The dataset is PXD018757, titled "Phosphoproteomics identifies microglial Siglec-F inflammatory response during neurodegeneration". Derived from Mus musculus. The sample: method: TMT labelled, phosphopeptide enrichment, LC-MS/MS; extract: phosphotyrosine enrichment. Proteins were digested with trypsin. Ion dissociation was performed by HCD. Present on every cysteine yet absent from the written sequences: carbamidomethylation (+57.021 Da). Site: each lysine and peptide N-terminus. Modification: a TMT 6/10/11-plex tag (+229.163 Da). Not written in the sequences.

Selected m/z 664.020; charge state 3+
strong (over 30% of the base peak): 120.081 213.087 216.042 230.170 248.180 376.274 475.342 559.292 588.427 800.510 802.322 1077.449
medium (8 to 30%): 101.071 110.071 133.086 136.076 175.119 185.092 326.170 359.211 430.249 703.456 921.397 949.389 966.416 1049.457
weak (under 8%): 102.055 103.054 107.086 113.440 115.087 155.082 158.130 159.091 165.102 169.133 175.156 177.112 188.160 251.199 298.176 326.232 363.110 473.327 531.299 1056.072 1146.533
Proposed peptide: EAEY[Phospho]FQLPDLVK, confident
Molecular formula: C84[13C]8H143N16[15N]2O28P; Monoisotopic mass: 1989.0266 Da; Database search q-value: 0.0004; Species: Mus musculus; Order not shown by the fragments: none
Assigned peaks:
m/z 120.081: Imm-F
m/z 376.274: y1
m/z 230.170: cleaved tag
m/z 802.322: b4
m/z 216.042: Imm-Y(ph)
m/z 559.292: b3
m/z 213.087: int. PD
m/z 475.342: y2
m/z 800.510: y5
m/z 1077.449: b6
m/z 588.427: y3
m/z 359.211: b1
m/z 949.389: b5
m/z 703.456: y4
m/z 326.170: int. LPD
m/z 185.092: int. PD-CO
m/z 136.076: Imm-Y
m/z 101.071: Imm-Q
m/z 1049.457: a6
m/z 430.249: b2
m/z 921.397: a5
m/z 102.055: Imm-E
m/z 531.299: a3